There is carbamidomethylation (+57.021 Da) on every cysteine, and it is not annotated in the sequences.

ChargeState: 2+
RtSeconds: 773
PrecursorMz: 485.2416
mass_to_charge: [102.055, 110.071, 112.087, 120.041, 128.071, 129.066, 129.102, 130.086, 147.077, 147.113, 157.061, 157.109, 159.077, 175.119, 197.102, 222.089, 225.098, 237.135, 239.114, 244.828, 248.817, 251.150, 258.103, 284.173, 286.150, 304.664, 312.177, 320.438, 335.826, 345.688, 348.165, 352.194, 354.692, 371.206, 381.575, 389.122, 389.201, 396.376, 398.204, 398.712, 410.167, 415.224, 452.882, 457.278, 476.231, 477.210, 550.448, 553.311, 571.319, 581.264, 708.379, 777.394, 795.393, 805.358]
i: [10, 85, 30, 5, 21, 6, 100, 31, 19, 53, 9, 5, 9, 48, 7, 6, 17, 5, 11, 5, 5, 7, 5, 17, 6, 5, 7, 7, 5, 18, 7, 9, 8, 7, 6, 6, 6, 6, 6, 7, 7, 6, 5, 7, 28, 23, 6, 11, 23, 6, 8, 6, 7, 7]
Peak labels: 147.113 is y1 +K, 284.173 is y2 +H, 371.206 is y3 +S, 571.319 is y5 +SL, 708.379 is y6 +H, 354.692 is y6++, 398.204 is y7++ +S, 129.102 is y1-H2O, 130.086 is y1-NH3, 553.311 is y5-H2O, 345.688 is y6-H2O++, 777.394 is y7-H2O, 389.201 is y7-H2O++, 157.061 is b2-H2O, 581.264 is b6-H2O, 805.358 is b8-H2O, 147.077 is a2, 476.231 is precursor-H2O++, 197.102 is SH-CO internal, 225.098 is SH internal, 110.071 is imm H
Suggested sequence: SSSHSLSHK
Posterior probability: 99%
Competing matches: none close
Monoisotopic mass: 968.4676 Da | Mass error: +1.1 ppm | Backbone bonds with an ion: 6 of 8 | Source protein: Protein AF-17 (MLLT6, P55198) | Precursor neutral mass: 968.469 Da

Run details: The sample was prepared from Homo sapiens. The proteins underwent trypsin digestion. Fragmentation = HCD.